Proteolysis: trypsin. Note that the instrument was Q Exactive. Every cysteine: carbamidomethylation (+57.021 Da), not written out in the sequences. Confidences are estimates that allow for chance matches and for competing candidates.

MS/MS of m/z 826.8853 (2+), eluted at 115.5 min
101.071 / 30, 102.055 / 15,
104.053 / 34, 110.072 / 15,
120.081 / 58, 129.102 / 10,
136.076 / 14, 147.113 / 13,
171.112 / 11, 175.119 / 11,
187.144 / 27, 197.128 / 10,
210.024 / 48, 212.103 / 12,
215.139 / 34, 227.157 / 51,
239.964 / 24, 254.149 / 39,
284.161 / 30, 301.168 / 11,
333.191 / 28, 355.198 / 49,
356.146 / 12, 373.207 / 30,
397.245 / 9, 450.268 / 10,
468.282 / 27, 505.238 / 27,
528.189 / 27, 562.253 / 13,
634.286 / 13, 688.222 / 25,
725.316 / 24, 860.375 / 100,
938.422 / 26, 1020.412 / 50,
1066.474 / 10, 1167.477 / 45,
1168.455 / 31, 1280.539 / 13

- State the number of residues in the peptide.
  14 residues in total.

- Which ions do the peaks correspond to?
  y1 147.113, y2 333.191, y4 505.238, y5 634.286, y7 860.375, y8 1020.412, y9 1167.477, y10 1280.539, b4 373.207, y1-H2O 129.102, b3-H2O 254.149, b4-H2O 355.198, b5-H2O 468.282, internal LT-CO 187.144, internal LT-H2O 197.128, internal LT 215.139, internal PEE 356.146, internal PEEGD 528.189, immonium E 102.055, immonium F 120.081

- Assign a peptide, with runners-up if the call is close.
  ASLTLFCPEEGDWK, 0.99

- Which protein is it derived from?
  Microtubule-associated protein 1B (MAP1B, P46821), residues 184 to 197.

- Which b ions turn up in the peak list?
  b4.

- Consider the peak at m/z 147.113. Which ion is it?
  The peak at m/z 147.113 is y1: the last residue (K), charge 1+.